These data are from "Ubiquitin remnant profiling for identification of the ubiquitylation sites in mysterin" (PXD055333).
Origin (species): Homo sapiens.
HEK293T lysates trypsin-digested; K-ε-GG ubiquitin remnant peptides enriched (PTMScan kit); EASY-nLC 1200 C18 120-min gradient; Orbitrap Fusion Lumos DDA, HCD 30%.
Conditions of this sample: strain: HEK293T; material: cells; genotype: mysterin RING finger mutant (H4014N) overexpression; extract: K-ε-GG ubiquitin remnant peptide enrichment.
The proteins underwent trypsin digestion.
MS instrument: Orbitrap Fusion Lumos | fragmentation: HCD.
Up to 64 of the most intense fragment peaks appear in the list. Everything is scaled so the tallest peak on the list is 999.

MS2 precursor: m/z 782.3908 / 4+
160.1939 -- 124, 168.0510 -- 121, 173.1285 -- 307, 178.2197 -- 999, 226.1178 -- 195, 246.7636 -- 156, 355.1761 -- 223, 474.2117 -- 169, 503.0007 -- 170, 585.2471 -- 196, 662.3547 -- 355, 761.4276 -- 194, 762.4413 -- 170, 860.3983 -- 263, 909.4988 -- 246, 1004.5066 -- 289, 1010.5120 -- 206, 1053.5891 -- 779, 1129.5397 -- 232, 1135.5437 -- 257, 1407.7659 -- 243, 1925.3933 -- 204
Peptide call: SLLVVHFWAPWAPQC(cam)AQMNEVMAELAK (60%)
Neutral mass: 3125.534 Da
Annotated peaks: b9 at 1053.5891; y6 at 662.3547; a2 at 173.1285; y9 at 1004.5066; y15(2+) at 860.3983; y10 at 1135.5437; b12 at 1407.7659; int WAP at 355.1761; int PQC(cam)AQ at 585.2471; int PQ at 226.1178; y7 at 761.4276